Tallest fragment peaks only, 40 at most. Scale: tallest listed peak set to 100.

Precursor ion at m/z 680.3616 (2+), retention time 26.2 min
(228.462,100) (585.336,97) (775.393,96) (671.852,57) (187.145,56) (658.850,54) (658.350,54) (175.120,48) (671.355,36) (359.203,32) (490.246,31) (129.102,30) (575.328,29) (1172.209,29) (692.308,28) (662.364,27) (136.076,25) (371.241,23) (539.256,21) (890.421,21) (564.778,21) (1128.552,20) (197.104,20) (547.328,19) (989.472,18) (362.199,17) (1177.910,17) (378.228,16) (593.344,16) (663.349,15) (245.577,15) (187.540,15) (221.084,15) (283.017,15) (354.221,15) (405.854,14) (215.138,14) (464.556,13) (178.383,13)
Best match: TIRVDHVSNYR [99%]
Molecular formula: C58H94N20O18
Cleavages seen: 6 of 10
Source protein: RNA-binding motif protein, X-linked 2 (RBMX2, Q9Y388)
Location: 106-116
Order not fixed by the main ion series: T1-I2, H6-V7, S8-Y10
Peak annotations: 175.120 y1+; 539.256 y4+; 775.393 y6+; 890.421 y7+; 989.472 y8+; 215.138 b2+; 371.241 b3+; 585.336 b5+; 1128.552 y9-NH3+; 564.778 y9-NH3++; 187.145 a2+; 671.355 precursor-H2O++; 671.852 precursor-NH3++; 136.076 imm(Y)

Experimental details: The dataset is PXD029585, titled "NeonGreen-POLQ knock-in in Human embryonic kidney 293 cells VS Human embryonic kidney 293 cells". The sample is from Homo sapiens. The sample: strain: HEK-293T; material: nuclear extract; extract: mNeonGreen-Trap immunoprecipitation. Digestion enzyme: trypsin. Instrument used: Orbitrap Exploris 480. Fragmentation used: HCD.